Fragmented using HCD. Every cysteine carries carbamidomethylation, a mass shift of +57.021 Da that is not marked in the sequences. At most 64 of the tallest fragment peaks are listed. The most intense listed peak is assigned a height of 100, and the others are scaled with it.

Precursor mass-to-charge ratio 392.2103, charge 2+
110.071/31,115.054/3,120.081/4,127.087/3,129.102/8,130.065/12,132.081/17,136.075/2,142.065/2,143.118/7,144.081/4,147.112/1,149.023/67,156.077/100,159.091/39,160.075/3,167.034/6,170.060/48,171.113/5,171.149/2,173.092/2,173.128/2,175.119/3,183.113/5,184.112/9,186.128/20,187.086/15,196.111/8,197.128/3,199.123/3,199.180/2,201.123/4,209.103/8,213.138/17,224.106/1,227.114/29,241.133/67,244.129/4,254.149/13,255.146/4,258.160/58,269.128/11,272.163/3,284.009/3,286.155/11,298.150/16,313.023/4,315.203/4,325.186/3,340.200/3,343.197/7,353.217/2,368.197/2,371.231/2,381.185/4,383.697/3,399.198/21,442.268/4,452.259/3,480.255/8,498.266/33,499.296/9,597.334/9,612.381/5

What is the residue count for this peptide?
7 residues in total.

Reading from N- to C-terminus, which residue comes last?
The residue is histidine (H).

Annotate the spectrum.
156.077 [y1]; 227.114 [y2]; 298.150 [y3]; 399.198 [y4]; 498.266 [y5]; 597.334 [y6]; 286.155 [b2]; 209.103 [y2-H2O]; 381.185 [y4-H2O]; 480.255 [y5-H2O]; 258.160 [a2]; 383.697 [precursor-NH3^2]; 173.092 [TA internal]; 173.128 [VT-CO internal]; 183.113 [VT-H2O internal]; 201.123 [VT internal]; 244.129 [TAA internal]; 343.197 [VTAA internal]; 371.231 [VVTA internal]; 110.071 [immonium H]; 159.091 [immonium W]

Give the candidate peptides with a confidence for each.
WVVTAAH
Probability: 0.99

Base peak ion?
The m/z 156.077 peak is y1, meaning the last residue (H), charge 1+.

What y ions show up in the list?
y1, y2, y3, y4, y5 and y6.

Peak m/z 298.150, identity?
The signal at m/z 298.150 corresponds to y3, namely the last 3 residues (AAH), charge 1+.